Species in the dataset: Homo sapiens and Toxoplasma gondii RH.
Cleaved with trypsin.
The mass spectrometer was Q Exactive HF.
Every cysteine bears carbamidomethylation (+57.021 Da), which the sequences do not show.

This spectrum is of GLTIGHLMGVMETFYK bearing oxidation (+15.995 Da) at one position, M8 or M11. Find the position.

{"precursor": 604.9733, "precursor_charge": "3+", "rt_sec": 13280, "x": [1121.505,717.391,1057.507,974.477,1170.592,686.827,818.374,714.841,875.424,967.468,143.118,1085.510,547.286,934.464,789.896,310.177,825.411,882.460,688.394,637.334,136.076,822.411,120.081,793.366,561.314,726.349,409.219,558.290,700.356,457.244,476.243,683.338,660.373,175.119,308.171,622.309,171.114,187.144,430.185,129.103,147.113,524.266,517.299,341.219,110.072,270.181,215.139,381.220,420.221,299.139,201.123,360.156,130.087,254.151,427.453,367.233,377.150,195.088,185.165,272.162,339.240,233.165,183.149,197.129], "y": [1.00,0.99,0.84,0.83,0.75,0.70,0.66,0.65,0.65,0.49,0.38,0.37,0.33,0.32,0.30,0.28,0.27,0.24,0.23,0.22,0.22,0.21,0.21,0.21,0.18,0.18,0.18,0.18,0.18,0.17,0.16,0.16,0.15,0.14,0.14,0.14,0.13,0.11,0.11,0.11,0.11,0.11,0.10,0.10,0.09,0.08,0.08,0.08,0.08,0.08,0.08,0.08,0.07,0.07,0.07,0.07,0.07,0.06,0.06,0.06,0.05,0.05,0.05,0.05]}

With the modification at M8, the peptide reads GLTIGHLM[Oxidation]GVMETFYK. Supporting ion data: b8(2+) at 420.221, y6 at 818.374 and y8 at 974.477. Fit: M8, not M11.

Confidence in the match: firm
Labelled peaks:
147.11	y1
310.18	y2
457.24	y3
558.29	y4
818.37	y6
974.48	y8
1121.51	y9
714.84	y12(2+)
171.11	b2
272.16	b3
420.22	b8(2+)
129.10	y1-H2O
130.09	y1-NH3
1057.51	y9-CH4SO
1170.59	y10-CH4SO
254.15	b3-H2O
367.23	b4-H2O
561.31	b6-H2O
143.12	a2
308.17	internal IGH
409.22	internal TIGH
110.07	imm H
120.08	imm F
136.08	imm Y
Looks chimeric with: GLVAVITGGASGLGLATAER (3+, m/z 605.01): y1 175.12, b3 270.18, b4 341.22, y5 547.29, y6 660.37, y7 717.39